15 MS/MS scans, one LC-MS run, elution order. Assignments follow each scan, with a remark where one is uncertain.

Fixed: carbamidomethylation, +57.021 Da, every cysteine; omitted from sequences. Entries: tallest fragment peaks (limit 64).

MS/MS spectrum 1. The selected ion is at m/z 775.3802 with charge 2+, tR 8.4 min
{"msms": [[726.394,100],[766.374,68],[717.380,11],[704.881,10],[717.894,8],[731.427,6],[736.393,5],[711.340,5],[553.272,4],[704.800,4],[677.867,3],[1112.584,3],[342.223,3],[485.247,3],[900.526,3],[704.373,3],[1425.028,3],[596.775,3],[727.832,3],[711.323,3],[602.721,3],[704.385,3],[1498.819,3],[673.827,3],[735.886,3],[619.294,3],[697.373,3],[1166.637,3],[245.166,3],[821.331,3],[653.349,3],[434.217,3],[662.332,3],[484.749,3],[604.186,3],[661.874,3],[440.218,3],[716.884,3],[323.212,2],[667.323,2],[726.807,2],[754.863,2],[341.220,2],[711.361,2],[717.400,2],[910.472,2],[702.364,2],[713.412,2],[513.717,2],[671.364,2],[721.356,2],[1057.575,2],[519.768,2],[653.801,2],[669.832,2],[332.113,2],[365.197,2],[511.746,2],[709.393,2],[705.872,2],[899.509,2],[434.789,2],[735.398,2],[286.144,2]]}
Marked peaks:
ion	m/z
y3	341.220
y6	731.427
y8	899.509
b11^2	653.801
y11-H3PO4	1166.637
y12-H3PO4^2	661.874
y12-NH3^2	702.364
b3-H2O	365.197
b5-H3PO4	553.272
b7-H3PO4	721.356
b10-NH3^2	596.775
b12-H3PO4^2	653.349
precursor-H3PO4^2	726.394
precursor-H2O^2	766.374
Top hit: ERPTS[+79.9663]PAPHRPPK (80%) / ERPT[+79.9663]SPAPHRPPK (20%)
Source protein: NAD-dependent protein deacylase sirtuin-6 (SIRT6, Q8N6T7)
Neutral mass: 1548.746 Da

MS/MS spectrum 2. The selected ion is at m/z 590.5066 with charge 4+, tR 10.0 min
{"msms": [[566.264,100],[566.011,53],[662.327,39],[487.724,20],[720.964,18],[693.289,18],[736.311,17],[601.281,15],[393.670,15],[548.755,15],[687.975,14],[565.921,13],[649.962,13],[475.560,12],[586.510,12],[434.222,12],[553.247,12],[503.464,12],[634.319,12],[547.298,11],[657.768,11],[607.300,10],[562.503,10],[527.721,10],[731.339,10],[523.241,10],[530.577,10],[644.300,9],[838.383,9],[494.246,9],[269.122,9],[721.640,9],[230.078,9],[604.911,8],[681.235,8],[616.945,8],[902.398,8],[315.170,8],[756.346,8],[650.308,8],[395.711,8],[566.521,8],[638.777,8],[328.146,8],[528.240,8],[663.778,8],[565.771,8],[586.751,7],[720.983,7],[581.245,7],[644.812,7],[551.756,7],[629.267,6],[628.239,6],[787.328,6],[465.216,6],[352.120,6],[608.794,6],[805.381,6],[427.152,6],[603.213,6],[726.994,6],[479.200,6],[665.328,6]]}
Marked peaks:
ion	m/z
y3	434.222
y4	547.298
y5	662.327
y6^2	395.711
y10^2	629.267
y11^2	657.768
y12^2	693.289
b8^2	487.724
b9^2	523.241
b10^2	551.756
b16^3	604.911
y8-H3PO4^2	494.246
y11-H3PO4^2	608.794
y12-H3PO4^2	644.300
b14-H3PO4^2	736.311
precursor-H3PO4^4	566.011
internal GGD	230.078
precursor-H3PO4^4 13C	566.264
Top hit: AKNEQEHHAGGDS[+79.9663]QKDIMQR (90%)
Modifications: phosphorylation on S13
Formula: C91H148N33O37PS
Precursor error: -8.4 ppm
Bond coverage: 7 of 19
Source protein: N-acetylgalactosaminyltransferase 7 (GALNT7, Q86SF2)
Neutral mass: 2357.997 Da
Residues the ladder does not order: A1-H8, G11-Q14, M18-R20

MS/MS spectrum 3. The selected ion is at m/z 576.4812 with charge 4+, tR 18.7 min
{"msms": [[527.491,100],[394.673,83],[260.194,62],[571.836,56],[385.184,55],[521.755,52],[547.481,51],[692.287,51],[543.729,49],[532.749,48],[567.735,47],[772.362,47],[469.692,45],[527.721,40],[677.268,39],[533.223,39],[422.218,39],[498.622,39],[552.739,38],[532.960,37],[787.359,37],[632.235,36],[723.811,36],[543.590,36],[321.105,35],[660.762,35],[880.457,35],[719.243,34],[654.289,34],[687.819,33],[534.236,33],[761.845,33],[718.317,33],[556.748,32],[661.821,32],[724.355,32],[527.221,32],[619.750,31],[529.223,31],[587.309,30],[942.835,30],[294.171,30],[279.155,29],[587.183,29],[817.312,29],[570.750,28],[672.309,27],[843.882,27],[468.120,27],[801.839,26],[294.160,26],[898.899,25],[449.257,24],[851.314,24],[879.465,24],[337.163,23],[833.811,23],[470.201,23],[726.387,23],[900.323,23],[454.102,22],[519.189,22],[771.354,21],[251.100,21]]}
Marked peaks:
ion	m/z
y2	260.194
y6	771.354
y7^2	469.692
y9^2	619.750
y10^2	677.268
b2	294.171
b3	422.218
b5	672.309
b6	787.359
b8^2	533.223
y9-H3PO4^2	570.750
y13-NH3^2	851.314
Top hit: RHQYSDYDYHS[+79.9663]SS[+79.9663]EKLK (30%) / RHQYSDYDYHS[+79.9663]S[+79.9663]SEKLK (25%) / RHQYSDYDYHSS[+79.9663]S[+79.9663]EKLK (15%) / RHQYSDYDY[+79.9663]HSSS[+79.9663]EKLK (10%)
Neutral mass: 2301.896 Da

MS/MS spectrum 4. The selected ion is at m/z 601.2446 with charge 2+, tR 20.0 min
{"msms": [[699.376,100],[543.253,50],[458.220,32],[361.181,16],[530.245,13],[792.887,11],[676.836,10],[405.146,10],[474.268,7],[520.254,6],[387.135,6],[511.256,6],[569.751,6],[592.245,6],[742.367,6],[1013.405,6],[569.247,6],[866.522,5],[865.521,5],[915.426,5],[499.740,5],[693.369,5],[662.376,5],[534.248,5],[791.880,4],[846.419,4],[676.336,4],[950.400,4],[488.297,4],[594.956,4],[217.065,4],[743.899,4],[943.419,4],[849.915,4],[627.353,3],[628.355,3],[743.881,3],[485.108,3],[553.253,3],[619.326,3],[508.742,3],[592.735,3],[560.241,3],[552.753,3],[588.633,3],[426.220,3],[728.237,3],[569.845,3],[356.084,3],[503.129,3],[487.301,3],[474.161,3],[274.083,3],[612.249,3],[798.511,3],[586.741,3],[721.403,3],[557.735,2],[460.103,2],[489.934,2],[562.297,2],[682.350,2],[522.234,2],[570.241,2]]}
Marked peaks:
ion	m/z
y3	361.181
y4	474.268
y6	699.376
y7	846.419
y8	1013.405
y9^2	557.735
b3	356.084
b4	503.129
b6	728.237
y6-NH3	682.350
y8-H3PO4	915.426
y8-H3PO4^2	458.220
y9-H3PO4^2	508.742
b4-H3PO4	405.146
b4-H2O	485.108
precursor-CH4SO^2	569.247
precursor-H2O^2	592.245
precursor-NH3^2	592.735
precursor-CH4SO^2 13C	569.751
Top hit: STS[+79.9663]M[+15.9949]PQLGER (98%)
Modifications: phosphorylation on S3 and oxidation on M4
Formula: C44H77N14O21PS
Precursor error: -8.3 ppm
Bond coverage: 6 of 9
Source protein: Phosphatidylcholine transfer protein (PCTP, Q9UKL6)
Neutral mass: 1200.475 Da
Residues the ladder does not order: P5-Q6, G8-R10

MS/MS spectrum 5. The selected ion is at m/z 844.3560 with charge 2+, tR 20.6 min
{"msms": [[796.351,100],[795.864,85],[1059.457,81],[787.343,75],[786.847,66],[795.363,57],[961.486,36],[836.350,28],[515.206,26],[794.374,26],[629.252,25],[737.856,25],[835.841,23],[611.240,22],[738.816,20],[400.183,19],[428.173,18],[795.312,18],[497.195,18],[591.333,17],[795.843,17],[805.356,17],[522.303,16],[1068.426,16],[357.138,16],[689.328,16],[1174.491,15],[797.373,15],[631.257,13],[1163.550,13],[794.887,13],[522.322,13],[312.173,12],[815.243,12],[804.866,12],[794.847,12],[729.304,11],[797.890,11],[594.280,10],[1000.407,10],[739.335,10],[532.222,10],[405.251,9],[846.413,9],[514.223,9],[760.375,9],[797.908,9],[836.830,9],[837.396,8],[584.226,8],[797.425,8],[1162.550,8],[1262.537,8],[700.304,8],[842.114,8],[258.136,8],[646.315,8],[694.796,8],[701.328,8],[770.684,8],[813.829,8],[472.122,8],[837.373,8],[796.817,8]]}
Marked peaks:
ion	m/z
y2	312.173
y4	522.303
y9	1059.457
y13^2	694.796
y15^2	786.847
b4	357.138
b5	428.173
b6	515.206
b7	629.252
y5-H3PO4	591.333
y9-H3PO4	961.486
y11-H3PO4	1162.550
y14-H3PO4^2	689.328
y14-H2O^2	729.304
y15-H3PO4^2	737.856
b6-H2O	497.195
b7-H2O	611.240
b9-H2O	795.312
b12-H3PO4	1068.426
a5	400.183
precursor-H3PO4^2	795.363
precursor-NH3^2	835.841
internal PSGASN	514.223
y15^2 13C	787.343
precursor-H3PO4^2 13C	795.864
precursor-NH3^2 13C	836.350
Top hit: DPSGASNPSADS[+79.9663]PLHR (98%)
Modifications: phosphorylation on S12
Formula: C65H103N22O29P
Precursor error: -1.4 ppm
Bond coverage: 8 of 15
Source protein: Hepatocyte nuclear factor 3-alpha (FOXA1, P55317)
Neutral mass: 1686.697 Da
Residues the ladder does not order: P2-S3, P8-S12, P13-L14, H15-R16

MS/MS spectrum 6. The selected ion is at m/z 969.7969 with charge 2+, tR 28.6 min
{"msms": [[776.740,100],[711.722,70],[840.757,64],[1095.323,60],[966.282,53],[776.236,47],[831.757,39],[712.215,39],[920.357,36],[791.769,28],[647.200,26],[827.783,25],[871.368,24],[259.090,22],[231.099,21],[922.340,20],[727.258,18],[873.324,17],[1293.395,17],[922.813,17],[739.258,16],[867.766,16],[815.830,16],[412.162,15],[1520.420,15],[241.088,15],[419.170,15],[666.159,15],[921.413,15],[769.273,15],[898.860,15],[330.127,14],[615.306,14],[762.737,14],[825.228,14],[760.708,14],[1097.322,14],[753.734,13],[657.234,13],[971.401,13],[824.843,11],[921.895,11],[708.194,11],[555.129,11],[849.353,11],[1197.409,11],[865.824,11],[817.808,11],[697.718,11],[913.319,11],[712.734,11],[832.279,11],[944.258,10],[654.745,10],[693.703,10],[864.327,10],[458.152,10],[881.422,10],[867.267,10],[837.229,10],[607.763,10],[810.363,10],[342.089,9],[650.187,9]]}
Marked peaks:
ion	m/z
y4	419.170
b3	412.162
b5	708.194
b6	837.229
b7	966.282
b8	1095.323
b11	1520.420
b11^2	760.708
b12^2	825.228
b6-H3PO4	739.258
b10-H3PO4	1293.395
b10-H3PO4^2	647.200
b11-H3PO4^2	711.722
b12-H3PO4^2	776.236
b13-H3PO4^2	840.757
internal EEA	330.127
internal ES[+79.9663]EE	555.129
Top hit: [-17.0265]-QYHES[+79.9663]EEES[+79.9663]EEEEAA (80%) / [-17.0265]-QY[+79.9663]HESEEES[+79.9663]EEEEAA (15%)
Source protein: Probable RNA-binding protein EIF1AD (EIF1AD, Q8N9N8)
Neutral mass: 1937.579 Da

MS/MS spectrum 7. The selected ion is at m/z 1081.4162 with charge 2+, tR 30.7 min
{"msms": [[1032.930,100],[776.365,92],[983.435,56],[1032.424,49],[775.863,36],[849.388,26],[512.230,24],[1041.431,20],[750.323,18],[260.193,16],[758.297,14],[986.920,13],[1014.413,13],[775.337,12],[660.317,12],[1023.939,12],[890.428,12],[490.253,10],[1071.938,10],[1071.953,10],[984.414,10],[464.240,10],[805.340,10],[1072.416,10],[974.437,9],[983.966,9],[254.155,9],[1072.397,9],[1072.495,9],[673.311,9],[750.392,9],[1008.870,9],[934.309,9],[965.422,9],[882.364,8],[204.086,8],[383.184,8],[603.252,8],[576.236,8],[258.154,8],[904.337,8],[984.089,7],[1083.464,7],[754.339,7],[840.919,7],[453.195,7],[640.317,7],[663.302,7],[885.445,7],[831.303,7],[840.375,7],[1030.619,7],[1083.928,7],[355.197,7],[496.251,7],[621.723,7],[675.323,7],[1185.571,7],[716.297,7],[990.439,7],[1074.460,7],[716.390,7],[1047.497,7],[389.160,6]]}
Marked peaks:
ion	m/z
y2	260.193
y4	490.253
y6	758.297
b7	663.302
b8	750.323
b9	849.388
y6-H3PO4	660.317
y7-H3PO4	775.337
y18-NH3^2	1008.870
precursor-H3PO4^2	1032.424
precursor-H2O^2	1072.416
precursor-H3PO4^2 13C	1032.930
Top hit: KSDSSSASVCS[+79.9663]IDS[+79.9663]TDDLK (65%) / KSDSSSASVCS[+79.9663]IDST[+79.9663]DDLK (25%)
Source protein: PWWP domain-containing protein 2A (PWWP2A, Q96N64)
Neutral mass: 2160.818 Da

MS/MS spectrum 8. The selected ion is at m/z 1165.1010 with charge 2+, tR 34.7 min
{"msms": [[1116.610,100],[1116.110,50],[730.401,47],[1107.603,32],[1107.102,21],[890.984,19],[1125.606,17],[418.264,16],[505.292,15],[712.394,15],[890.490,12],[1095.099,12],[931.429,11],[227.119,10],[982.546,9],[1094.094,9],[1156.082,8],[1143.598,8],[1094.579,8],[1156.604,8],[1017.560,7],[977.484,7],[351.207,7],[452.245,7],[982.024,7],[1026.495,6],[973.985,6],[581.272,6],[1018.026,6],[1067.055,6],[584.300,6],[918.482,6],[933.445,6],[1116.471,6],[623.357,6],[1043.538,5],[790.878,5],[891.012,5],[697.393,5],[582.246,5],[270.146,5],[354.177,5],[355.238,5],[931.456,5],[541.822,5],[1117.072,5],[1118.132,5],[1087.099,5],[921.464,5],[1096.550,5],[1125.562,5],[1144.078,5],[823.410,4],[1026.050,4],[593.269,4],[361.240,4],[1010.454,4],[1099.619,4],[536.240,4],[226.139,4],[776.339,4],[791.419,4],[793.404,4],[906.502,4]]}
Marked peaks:
ion	m/z
y3	361.240
y4	418.264
y5	505.292
y7	730.401
y16^2	890.490
y17^2	973.985
b3	270.146
b8	931.429
y7-H2O	712.394
b5-H3PO4	452.245
b9-H2O	1010.454
b12-H3PO4^2	623.357
b19-H2O^2	1026.495
precursor-H3PO4^2	1116.110
precursor-H2O^2	1156.082
precursor-NH3^2	1156.604
internal QQP	354.177
internal PQSGTL	584.300
y16^2 13C	890.984
precursor-H3PO4^2 13C	1116.610
Top hit: TPALS[+79.9663]PQRPLTTQQPQSGTLK (60%) / T[+79.9663]PALSPQRPLTTQQPQSGTLK (30%)
Source protein: Synapsin-2 (SYN2, Q92777)
Neutral mass: 2328.187 Da

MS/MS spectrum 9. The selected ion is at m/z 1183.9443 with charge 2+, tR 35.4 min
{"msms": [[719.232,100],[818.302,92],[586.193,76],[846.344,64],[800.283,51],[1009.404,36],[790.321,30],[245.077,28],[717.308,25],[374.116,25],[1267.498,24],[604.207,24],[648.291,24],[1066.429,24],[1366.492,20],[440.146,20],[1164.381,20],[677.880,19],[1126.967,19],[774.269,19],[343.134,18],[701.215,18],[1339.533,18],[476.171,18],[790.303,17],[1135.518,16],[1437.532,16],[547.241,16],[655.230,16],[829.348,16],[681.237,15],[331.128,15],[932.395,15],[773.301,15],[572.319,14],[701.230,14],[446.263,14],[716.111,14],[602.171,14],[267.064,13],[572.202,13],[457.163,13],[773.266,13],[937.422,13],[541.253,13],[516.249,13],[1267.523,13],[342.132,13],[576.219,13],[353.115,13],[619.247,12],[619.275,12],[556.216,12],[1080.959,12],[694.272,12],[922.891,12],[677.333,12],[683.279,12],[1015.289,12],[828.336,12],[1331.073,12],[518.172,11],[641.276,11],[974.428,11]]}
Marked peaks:
ion	m/z
y5	648.291
b2	245.077
b3	374.116
b5	604.207
b6	719.232
b7	818.302
y6-H3PO4	717.308
y7-H3PO4	846.344
y8-H3PO4	1009.404
y9-H3PO4	1066.429
y11-H3PO4	1267.498
b4-H2O	457.163
b5-H2O	586.193
b6-H2O	701.230
b7-H2O	800.283
a7	790.303
Top hit: DEETEDVLASNGYES[+79.9663]DEQEK (99%)
Modifications: phosphorylation on S15
Formula: C92H140N23O48P
Precursor error: -9.2 ppm
Bond coverage: 6 of 19
Source protein: Syndetin (VPS50, Q96JG6)
Neutral mass: 2365.874 Da
Residues the ladder does not order: D1-E2, T4-E5, L8-S15, D16-K20

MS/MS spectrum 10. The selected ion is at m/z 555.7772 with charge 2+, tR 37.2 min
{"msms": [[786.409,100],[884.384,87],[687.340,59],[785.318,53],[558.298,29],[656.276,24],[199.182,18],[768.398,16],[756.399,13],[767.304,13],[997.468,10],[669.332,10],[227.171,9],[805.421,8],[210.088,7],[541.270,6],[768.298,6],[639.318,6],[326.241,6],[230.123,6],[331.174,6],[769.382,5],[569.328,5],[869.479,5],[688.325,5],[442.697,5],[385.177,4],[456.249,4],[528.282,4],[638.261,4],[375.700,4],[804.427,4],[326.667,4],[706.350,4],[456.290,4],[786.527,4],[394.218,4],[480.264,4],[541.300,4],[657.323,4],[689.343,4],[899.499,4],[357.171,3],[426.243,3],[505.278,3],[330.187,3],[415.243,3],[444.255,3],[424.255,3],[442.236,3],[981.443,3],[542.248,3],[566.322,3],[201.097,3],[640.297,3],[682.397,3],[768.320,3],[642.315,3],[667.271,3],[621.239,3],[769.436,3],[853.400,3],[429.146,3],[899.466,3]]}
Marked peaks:
ion	m/z
y3	429.146
y5	656.276
y6	785.318
y7	884.384
y7^2	442.697
y8	997.468
b2	227.171
b3	326.241
b5	569.328
b7	769.436
y3-H3PO4	331.174
y4-H3PO4	444.255
y5-H3PO4	558.298
y5-H2O	638.261
y6-H3PO4	687.340
y6-H2O	767.304
y6-NH3	768.298
y7-H3PO4	786.409
y8-H3PO4	899.499
a2	199.182
Top hit: LIVENLSS[+79.9663]R (60%) / LIVENLS[+79.9663]SR (35%)
Neutral mass: 1109.540 Da

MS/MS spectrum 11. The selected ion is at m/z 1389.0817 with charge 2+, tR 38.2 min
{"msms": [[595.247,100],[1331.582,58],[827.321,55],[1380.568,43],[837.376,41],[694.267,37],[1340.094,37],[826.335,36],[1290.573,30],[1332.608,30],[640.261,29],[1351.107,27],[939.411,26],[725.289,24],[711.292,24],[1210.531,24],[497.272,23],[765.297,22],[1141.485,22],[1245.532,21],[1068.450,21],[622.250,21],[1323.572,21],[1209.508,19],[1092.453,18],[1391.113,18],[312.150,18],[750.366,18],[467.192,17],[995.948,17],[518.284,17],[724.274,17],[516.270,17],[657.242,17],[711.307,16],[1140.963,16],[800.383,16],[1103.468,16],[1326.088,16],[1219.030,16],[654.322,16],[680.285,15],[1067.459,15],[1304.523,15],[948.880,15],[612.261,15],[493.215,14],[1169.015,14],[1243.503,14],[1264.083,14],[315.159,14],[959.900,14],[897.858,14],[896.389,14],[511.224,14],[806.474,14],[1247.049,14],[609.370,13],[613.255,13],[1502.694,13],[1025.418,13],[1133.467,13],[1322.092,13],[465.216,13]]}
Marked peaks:
ion	m/z
y5	595.247
y7	837.376
y9	1103.468
b5	511.224
b6	640.261
b7	711.307
b8	826.335
b9	939.411
b10	1068.450
y5-H3PO4	497.272
y17-NH3^2	1025.418
b5-H2O	493.215
b6-H2O	622.250
b7-NH3	694.267
b16-NH3^2	897.858
precursor-H3PO4^2	1340.094
precursor-NH3^2	1380.568
Top hit: TAHNSEADLEESFNEHELEPSS[+79.9663]PK (60%) / TAHNSEADLEESFNEHELEPS[+79.9663]SPK (30%)
Source protein: PHD finger protein 6 (PHF6, Q8IWS0)
Neutral mass: 2776.149 Da

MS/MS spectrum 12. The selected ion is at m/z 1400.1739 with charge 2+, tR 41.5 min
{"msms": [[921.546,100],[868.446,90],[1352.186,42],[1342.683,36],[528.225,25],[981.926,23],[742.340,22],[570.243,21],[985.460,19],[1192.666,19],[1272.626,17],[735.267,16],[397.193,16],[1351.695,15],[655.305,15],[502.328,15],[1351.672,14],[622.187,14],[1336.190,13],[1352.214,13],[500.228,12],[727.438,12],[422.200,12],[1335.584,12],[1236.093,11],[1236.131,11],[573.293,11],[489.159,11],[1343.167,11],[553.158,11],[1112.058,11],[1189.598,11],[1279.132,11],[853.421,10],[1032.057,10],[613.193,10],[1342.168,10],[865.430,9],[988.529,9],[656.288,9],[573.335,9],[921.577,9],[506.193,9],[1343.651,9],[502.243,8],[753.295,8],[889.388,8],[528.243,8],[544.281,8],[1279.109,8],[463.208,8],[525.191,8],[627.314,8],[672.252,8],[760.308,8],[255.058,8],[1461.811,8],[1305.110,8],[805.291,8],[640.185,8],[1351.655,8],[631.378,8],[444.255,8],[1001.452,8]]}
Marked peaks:
ion	m/z
y4	502.328
y6	727.438
y8	921.546
y11	1272.626
y24^2	1279.132
y25^2	1343.167
b5	528.243
b9	985.460
y14-H3PO4	1461.811
b13-H2O^2	655.305
internal PTEAE	528.225
Top hit: NQSPTEAEKPASSSLPSS[+79.9663]PPPQLLTR (30%) / NQSPTEAEKPASS[+79.9663]SLPSSPPPQLLTR (25%) / NQSPTEAEKPASSS[+79.9663]LPSSPPPQLLTR (25%) / NQSPTEAEKPAS[+79.9663]SSLPSSPPPQLLTR (5%)
Source protein: Nuclear pore complex protein Nup88 (NUP88, Q99567)
Neutral mass: 2798.333 Da

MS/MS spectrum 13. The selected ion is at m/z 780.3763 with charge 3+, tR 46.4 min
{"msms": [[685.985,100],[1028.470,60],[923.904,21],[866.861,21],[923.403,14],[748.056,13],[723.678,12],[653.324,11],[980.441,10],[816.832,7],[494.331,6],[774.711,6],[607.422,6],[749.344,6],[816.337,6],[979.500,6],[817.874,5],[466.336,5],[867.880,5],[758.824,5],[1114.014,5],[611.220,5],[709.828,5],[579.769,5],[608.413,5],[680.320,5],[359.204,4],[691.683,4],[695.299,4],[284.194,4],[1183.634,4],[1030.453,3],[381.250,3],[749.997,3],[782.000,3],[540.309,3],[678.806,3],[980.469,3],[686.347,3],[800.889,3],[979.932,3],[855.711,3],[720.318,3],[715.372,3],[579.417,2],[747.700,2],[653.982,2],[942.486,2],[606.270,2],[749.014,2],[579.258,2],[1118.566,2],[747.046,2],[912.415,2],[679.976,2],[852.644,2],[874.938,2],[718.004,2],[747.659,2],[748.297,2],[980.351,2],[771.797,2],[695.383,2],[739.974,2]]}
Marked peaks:
ion	m/z
y3	359.204
y10^2	579.258
y12^2	678.806
y13^2	758.824
y14^2	816.337
y15^2	866.861
y16^2	923.403
y17^2	979.932
y18^2	1028.470
y18^3	685.985
y19^3	723.678
b3	284.194
b4	381.250
b5	494.331
b6	607.422
y13-H3PO4^2	709.828
y15-H3PO4^2	817.874
y18-H3PO4^2	979.500
a5	466.336
a6	579.417
precursor-NH3^3	774.711
y14^2 13C	816.832
y16^2 13C	923.904
Top hit: LGLPLLTDCAQPSRPHGS[+79.9663]PSR (80%) / LGLPLLTDCAQPS[+79.9663]RPHGSPSR (10%)
Source protein: RNA polymerase II elongation factor ELL (ELL, P55199)
Neutral mass: 2338.107 Da

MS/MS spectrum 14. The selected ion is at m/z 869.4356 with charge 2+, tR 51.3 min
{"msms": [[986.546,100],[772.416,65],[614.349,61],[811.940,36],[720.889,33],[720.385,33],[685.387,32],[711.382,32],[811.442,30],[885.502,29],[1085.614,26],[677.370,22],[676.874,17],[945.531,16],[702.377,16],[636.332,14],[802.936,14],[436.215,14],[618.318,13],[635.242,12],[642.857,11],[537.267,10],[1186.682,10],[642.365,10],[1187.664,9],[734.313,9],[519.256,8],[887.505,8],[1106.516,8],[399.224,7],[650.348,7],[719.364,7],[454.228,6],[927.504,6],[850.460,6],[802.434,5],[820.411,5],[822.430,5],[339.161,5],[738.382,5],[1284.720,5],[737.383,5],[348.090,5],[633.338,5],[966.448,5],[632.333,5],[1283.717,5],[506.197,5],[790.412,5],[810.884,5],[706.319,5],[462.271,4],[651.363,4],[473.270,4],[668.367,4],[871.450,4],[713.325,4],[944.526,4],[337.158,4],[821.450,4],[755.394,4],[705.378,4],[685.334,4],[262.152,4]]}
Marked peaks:
ion	m/z
y6	614.349
y7	685.387
y8	772.416
y9	885.502
y10	986.546
y11	1085.614
y13	1283.717
y13^2	642.365
b9	966.448
y7-NH3	668.367
y14-H3PO4^2	676.874
y15-H3PO4^2	720.385
b5-H3PO4	454.228
b6-H2O	635.242
b7-H2O	734.313
b8-H3PO4	755.394
b11-H2O	1106.516
internal PTVT	399.224
y14-H3PO4^2 13C	677.370
y15-H3PO4^2 13C	720.889
y13 13C	1284.720
Top hit: SLSS[+79.9663]PTVTLSAPLEGAK (95%)
Modifications: phosphorylation on S4
Formula: C72H125N18O29P
Precursor error: -1.8 ppm
Bond coverage: 7 of 16
Source protein: E3 ubiquitin-protein ligase NEDD4-like (NEDD4L, Q96PU5)
Neutral mass: 1736.857 Da
Residues the ladder does not order: S1-S4, P5-T6, P12-K17

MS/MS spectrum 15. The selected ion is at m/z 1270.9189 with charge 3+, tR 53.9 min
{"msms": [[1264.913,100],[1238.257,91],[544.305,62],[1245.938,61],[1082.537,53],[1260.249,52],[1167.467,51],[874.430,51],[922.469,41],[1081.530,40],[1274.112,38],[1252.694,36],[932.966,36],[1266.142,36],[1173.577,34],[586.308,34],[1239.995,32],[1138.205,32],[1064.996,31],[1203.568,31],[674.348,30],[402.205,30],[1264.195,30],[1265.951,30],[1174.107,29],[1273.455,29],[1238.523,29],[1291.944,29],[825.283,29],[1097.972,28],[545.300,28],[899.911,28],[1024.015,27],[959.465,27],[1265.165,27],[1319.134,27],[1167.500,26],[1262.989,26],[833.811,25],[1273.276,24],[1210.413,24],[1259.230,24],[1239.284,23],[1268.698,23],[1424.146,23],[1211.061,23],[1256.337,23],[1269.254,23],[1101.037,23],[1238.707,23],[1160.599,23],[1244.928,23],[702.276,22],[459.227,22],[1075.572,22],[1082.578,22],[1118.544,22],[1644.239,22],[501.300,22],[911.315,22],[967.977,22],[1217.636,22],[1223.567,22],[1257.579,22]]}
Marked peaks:
ion	m/z
y6	544.305
b6	586.308
b18^2	874.430
b21^2	1024.015
b22^2	1081.530
b24^2	1173.577
y9-NH3	911.315
b14-H2O^2	674.348
precursor-H3PO4^3	1238.257
precursor-H2O^3	1264.913
Top hit: KEGITGPPADSSKPIGPDDAIDALSSDFTCGS[+79.9663]PTAAGK (35%) / KEGITGPPADSSKPIGPDDAIDALSSDFT[+79.9663]CGSPTAAGK (10%) / KEGITGPPADSSKPIGPDDAIDALSS[+79.9663]DFTCGSPTAAGK (5%)
Neutral mass: 3809.735 Da

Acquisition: The sample analysed here came from Homo sapiens. Cleavage enzyme: trypsin. What were the spectra measured on? autoflex.